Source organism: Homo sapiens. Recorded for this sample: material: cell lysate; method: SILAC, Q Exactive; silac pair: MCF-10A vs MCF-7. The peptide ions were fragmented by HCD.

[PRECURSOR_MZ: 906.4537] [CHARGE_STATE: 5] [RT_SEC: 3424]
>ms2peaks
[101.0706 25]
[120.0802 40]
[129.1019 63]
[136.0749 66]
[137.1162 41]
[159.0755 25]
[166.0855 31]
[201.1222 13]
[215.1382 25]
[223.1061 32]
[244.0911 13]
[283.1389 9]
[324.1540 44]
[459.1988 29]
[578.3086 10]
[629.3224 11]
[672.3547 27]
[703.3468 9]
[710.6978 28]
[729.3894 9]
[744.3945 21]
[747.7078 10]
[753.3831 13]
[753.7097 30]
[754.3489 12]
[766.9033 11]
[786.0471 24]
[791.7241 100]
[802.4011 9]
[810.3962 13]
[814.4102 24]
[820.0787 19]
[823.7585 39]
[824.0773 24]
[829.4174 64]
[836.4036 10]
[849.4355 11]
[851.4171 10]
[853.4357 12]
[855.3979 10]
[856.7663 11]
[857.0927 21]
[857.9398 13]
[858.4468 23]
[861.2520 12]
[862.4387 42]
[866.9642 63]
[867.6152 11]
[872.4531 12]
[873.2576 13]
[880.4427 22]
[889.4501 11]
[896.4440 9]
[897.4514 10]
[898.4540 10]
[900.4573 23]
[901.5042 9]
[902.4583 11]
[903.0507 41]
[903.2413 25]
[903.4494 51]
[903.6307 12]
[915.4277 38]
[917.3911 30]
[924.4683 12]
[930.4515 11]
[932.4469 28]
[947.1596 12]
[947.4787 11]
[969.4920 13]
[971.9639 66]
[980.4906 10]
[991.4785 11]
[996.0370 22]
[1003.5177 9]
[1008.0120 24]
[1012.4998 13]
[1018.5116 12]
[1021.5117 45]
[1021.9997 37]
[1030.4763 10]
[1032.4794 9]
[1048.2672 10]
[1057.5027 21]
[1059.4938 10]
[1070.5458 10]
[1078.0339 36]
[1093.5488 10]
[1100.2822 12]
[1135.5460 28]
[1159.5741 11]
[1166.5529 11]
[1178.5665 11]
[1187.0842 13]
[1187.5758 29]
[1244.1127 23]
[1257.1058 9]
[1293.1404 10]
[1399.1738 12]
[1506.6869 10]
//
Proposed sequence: AGDNKYMHLKVFKSLPGQNEDLVLTGYQVDKNKDDELTGF at M+1
Confidence in the match: very likely
Chemical formula: C201H312N52O65S
Calculated monoisotopic mass: 4526.2428 Da
Cleavages seen: 17 of 39
Neutral mass: 4527.232 Da (M+1 peak)
Residues whose order the peaks leave open: A1-D3, N4-H8, K10-V11, F12-K13, S14-L15, P16-Q18, N19-E20, T25-G26, Y27-D30, K31-L37
Identified fragments: a2 = 101.0706; F immonium = 120.0802; Y immonium = 136.0749; int TG = 159.0755; y1 = 166.0855; int SL = 201.1222; int LT = 215.1382; y2 = 223.1061; b3 = 244.0911; int PGQ = 283.1389; y3 = 324.1540; b8++ = 459.1988; b15+++ = 578.3086; b11++ = 629.3224; b18+++ = 672.3547; b20+++ = 753.3831; b13++ = 766.9033; b21+++ = 791.7241; b22+++ = 829.4174; y14++ = 836.4036; b15-NH3++ = 858.4468; b23+++ = 862.4387; b15++ = 866.9642; y16++ = 915.4277; b8 = 917.3911; y25+++ = 932.4469; y17++ = 971.9639; b18++ = 1008.0120; y18-H2O++ = 1012.4998; y18++ = 1021.5117; b9 = 1030.4763; y19++ = 1078.0339; y20++ = 1135.5460; y10 = 1166.5529; b21-NH3++ = 1178.5665; b21++ = 1187.0842; b21++ isotope = 1187.5758; y22++ = 1257.1058; b23++ = 1293.1404